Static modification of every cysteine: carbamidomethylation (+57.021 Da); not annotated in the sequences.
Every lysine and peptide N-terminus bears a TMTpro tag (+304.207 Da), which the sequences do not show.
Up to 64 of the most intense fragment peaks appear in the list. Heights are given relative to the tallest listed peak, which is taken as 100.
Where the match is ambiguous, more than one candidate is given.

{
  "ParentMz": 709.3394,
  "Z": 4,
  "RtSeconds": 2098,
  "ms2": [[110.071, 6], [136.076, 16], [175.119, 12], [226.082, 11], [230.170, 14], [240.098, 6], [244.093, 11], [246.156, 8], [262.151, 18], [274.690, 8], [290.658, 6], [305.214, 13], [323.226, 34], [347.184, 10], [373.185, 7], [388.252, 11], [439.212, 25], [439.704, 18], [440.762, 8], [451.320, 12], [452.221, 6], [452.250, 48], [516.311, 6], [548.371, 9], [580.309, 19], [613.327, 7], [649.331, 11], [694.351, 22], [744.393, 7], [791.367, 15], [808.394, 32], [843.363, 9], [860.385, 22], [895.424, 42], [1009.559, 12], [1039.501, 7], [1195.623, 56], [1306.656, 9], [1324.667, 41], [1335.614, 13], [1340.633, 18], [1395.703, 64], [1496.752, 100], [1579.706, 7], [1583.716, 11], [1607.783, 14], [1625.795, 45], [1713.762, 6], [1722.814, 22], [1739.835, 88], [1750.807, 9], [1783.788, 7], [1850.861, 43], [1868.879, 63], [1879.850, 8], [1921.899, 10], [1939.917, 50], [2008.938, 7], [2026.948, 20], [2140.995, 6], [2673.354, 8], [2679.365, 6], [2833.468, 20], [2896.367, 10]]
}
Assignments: 175.119 -> y_1+, 226.082 -> internal EN-H2O, 244.093 -> internal EN, 262.151 -> y_2+, 305.214 -> whole tag, 373.185 -> y_3-H2O+, 440.762 -> y_5++, 452.250 -> b_1+, 516.311 -> b_2-CH4SO+, 580.309 -> b_2+, 694.351 -> b_3+, 744.393 -> b_4-CH4SO+, 791.367 -> b_4-NH3+, 808.394 -> b_4+, 895.424 -> b_5+, 1009.559 -> y_6+, 1195.623 -> y_8+, 1306.656 -> y_9-H2O+, 1324.667 -> y_9+, 1395.703 -> y_10+, 1496.752 -> y_11+, 1607.783 -> y_12-H2O+, 1625.795 -> y_12+, 1722.814 -> y_13-NH3+, 1739.835 -> y_13+, 1850.861 -> y_14-H2O+, 1868.879 -> y_14+, 1921.899 -> y_15-H2O+, 1939.917 -> y_15+, 2008.938 -> y_16-H2O+, 2026.948 -> y_16+, 2140.995 -> y_17+
Putative peptide: M(+15.99)QNNSAENETAEGEEKGESR (0.99)
Theoretical neutral mass: 2833.3281 Da
Share of listed intensity explained: 71%
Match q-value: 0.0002
From protein: Non-muscle caldesmon (Cald1, Q62736)
Location: 131-150
Taxon: Rattus norvegicus

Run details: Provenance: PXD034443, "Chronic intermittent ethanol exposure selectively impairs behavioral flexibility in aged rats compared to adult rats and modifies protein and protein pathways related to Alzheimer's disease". Biological source: Rattus norvegicus. The protease here was trypsin. Instrument of acquisition: Q Exactive HF.